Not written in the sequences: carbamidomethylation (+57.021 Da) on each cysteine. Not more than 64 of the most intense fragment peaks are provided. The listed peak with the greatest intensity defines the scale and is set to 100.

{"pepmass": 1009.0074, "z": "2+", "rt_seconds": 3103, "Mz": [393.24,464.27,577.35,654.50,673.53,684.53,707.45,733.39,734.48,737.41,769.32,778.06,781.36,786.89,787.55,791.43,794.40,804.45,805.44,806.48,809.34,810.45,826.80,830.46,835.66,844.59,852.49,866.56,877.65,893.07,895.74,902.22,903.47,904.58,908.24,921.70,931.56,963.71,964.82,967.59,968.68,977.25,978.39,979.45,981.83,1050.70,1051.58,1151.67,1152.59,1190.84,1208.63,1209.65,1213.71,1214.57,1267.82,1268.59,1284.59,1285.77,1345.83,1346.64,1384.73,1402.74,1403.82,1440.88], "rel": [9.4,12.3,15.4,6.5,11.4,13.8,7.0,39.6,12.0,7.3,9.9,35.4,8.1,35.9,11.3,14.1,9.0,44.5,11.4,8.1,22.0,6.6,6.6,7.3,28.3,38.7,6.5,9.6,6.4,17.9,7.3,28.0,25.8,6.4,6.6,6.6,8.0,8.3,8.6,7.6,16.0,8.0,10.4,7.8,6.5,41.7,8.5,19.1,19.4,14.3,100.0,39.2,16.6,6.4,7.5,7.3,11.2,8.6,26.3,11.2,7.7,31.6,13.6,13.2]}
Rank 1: TLDDGLGHGTFVAGVIASMR
Confidence: 0.99
Close rivals: -
Mods: none
Calculated mass: 2016.0099 Da
Explained intensity: 69%
Backbone bonds with an ion: 14 of 19
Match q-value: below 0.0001
Species: Homo sapiens
Measured neutral mass: 2016.000 Da
Order not shown by the fragments: T1-L2, G5-L6, G14-V15, S18-R20
Peak annotations:
- y3, 393.24
- y4, 464.27
- y5, 577.35
- b7-18, 654.50
- y13^2, 673.53
- y7, 733.39
- y7 13C, 734.48
- a8, 781.36
- y16^2, 786.89
- b8-18, 791.43
- y8, 804.45
- y8 13C, 805.44
- b8, 809.34
- b8 13C, 810.45
- y17^2, 844.59
- b9, 866.56
- y18^2, 902.22
- y9, 903.47
- y9 13C, 904.58
- b10, 967.59
- y10, 1050.70
- y10 13C, 1051.58
- y11, 1151.67
- y12, 1208.63
- y12 13C, 1209.65
- b12, 1213.71
- b12 13C, 1214.57
- b13, 1284.59
- b13 13C, 1285.77
- y13, 1345.83
- y13 13C, 1346.64
- y14-18, 1384.73
- y14, 1402.74
- y14 13C, 1403.82
- b15, 1440.88

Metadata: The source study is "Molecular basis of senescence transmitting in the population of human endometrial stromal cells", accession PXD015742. The sample derives from Homo sapiens. Sample conditions: strain: endometrial stromal cells from menstrual blood; material: conditioned medium (secretome); treatment: untreated (young control); medium: serum-free DMEM/F12, 16 h conditioning. The sample was digested using trypsin. Instrument used: LTQ Orbitrap Velos. The fragment scans are low resolution (about ±0.5 m/z).